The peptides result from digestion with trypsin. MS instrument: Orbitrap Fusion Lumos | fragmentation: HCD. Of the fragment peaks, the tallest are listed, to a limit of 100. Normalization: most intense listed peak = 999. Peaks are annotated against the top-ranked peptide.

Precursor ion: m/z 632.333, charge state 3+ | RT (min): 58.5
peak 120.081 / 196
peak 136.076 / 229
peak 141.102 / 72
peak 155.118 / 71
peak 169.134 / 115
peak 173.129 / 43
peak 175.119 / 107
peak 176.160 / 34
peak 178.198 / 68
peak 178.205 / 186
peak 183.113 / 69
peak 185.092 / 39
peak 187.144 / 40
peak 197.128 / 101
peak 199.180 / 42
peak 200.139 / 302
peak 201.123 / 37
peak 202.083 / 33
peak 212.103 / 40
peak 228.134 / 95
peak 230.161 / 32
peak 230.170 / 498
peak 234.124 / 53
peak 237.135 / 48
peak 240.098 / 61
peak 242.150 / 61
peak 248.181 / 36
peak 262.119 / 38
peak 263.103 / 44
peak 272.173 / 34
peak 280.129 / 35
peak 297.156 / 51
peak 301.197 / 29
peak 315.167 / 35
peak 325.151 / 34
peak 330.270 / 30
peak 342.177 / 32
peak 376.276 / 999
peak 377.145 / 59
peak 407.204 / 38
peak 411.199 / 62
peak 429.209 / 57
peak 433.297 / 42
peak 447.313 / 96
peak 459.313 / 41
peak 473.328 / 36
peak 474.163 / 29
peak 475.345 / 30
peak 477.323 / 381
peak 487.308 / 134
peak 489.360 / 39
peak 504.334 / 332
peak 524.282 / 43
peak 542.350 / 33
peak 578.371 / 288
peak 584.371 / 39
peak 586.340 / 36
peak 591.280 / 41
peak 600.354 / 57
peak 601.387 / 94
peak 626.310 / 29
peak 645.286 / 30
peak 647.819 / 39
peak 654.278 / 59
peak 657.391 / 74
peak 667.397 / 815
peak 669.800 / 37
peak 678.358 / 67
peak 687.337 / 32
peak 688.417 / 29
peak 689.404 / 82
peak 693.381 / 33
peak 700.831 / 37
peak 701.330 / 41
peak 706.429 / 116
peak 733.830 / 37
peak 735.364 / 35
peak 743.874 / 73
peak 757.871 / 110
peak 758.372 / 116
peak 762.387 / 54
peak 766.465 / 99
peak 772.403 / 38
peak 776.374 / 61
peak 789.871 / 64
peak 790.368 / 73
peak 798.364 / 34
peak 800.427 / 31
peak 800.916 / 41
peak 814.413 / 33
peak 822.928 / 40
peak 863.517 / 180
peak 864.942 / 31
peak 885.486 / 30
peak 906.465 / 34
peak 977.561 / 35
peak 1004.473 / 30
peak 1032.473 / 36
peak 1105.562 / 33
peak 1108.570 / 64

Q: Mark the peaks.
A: 376.276 y1; 504.334 y2; 667.397 y3; 766.465 y4; 863.517 y5; 977.561 y6; 228.134 b2; 342.177 b3; 429.209 b4; 1032.473 b9; 487.308 y2-NH3; 325.151 b3-NH3; 411.199 b4-H2O; 524.282 b5-H2O; 200.139 a2; 1004.473 a9; 169.134 int. PV-CO; 173.129 int. SI-CO; 183.113 int. SI-H2O; 197.128 int. PV; 201.123 int. SI; 202.083 int. NS; 212.103 int. NP; 234.124 int. NF-CO; 262.119 int. NF; 263.103 int. FD; 297.156 int. INS-H2O; 315.167 int. INS; 377.145 int. NFD; 120.081 immonium F; 136.076 immonium Y; 230.170 tag ion

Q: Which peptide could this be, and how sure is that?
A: NINSINFDNPVYQK[+229.1629] 0.99

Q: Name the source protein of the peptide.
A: Low-density lipoprotein receptor (Ldlr, P35951), residues 819 to 832.

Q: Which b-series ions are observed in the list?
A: b2, b3, b4 and b9.

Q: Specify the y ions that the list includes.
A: y1, y2, y3, y4, y5 and y6.